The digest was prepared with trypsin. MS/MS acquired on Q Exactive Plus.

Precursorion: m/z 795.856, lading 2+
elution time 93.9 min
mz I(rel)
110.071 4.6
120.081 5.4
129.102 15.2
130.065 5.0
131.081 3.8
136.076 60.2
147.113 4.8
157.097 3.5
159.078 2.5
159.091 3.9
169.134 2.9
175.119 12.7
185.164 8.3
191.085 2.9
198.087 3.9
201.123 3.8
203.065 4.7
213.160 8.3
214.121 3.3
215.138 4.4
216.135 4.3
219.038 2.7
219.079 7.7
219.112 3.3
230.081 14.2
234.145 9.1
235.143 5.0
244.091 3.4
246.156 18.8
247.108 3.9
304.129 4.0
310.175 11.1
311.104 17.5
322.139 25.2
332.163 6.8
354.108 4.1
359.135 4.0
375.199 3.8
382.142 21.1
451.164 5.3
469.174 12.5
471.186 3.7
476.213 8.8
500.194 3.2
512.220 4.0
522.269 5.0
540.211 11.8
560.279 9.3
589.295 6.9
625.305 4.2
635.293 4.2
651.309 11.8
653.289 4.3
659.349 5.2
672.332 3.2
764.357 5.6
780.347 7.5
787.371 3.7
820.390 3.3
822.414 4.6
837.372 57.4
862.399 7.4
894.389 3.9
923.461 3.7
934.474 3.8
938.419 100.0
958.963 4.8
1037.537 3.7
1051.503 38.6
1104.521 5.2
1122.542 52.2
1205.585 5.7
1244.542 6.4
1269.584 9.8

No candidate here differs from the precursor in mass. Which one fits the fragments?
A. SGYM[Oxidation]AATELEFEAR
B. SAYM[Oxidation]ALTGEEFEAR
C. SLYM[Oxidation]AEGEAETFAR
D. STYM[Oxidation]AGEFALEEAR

It's B: SAYM[Oxidation]ALTGEEFEAR. Number of matched b and y ions: 5 for A, 17 for B, 3 for C and 3 for D.

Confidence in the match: 0.99
Annotation:
120.081 imm F
131.081 a2
136.076 imm Y
159.078 b2
175.119 y1
191.085 M[Oxidation]A-CO internal
215.138 LT internal
219.079 M[Oxidation]A internal
246.156 y2
304.129 b3-H2O
311.104 YM[Oxidation] internal
322.139 b3
332.163 M[Oxidation]AL internal
375.199 y3
382.142 AYM[Oxidation] internal
451.164 b4-H2O
469.174 b4
476.213 b5-CH4SO
512.220 a5
522.269 y4
540.211 b5
589.295 b6-CH4SO
625.305 a6
635.293 y11^2
651.309 y5
653.289 b6
780.347 y6
837.372 y7
938.419 y8
1051.503 y9
1104.521 y10-H2O
1122.542 y10
1205.585 y11-CH4SO
1269.584 y11